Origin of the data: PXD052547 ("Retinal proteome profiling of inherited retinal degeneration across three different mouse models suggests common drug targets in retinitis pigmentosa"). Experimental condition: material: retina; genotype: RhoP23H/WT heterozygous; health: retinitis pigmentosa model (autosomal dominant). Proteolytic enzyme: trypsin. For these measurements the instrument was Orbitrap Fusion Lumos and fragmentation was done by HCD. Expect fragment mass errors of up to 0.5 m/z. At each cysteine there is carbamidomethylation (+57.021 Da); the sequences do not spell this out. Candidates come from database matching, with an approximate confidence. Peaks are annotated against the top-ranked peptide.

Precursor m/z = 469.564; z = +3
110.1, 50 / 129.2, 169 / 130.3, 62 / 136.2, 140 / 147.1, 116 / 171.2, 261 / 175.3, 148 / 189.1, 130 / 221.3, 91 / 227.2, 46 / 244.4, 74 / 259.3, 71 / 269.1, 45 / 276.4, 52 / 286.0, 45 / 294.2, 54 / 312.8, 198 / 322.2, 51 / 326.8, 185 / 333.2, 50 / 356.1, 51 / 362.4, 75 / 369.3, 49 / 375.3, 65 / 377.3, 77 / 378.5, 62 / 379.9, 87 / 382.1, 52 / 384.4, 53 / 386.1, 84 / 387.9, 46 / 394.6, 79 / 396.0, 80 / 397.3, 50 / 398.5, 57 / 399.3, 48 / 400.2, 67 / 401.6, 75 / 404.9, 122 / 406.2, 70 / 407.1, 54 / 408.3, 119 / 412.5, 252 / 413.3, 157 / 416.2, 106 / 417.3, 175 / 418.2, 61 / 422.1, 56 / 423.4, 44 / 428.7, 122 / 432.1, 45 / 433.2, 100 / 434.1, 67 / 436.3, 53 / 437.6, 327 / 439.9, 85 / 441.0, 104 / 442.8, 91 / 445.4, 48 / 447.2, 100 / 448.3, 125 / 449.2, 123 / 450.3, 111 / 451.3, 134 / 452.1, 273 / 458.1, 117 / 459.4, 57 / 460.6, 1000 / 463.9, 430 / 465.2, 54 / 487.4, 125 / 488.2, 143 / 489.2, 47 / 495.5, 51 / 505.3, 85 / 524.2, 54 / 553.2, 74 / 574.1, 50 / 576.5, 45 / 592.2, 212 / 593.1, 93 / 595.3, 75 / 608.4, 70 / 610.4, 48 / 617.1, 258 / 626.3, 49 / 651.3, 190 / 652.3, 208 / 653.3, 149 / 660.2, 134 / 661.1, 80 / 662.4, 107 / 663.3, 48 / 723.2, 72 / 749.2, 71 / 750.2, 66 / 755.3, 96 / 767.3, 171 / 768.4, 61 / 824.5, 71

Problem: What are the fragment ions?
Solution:
110.1 H immonium
136.2 Y immonium
147.1 a2
175.3 y1 or b2
326.8 b6^2+
377.3 y3
408.3 b7^2+
452.1 b8^2+
463.9 p-18^3+
487.4 y4-18 or a5
505.3 y4
592.2 y5
593.1 y5 isotope
617.1 y10^2+ or b11^2+
652.3 b6
755.3 y6

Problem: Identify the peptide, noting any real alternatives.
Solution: SSSRPHYSQTTR (confidence 0.99)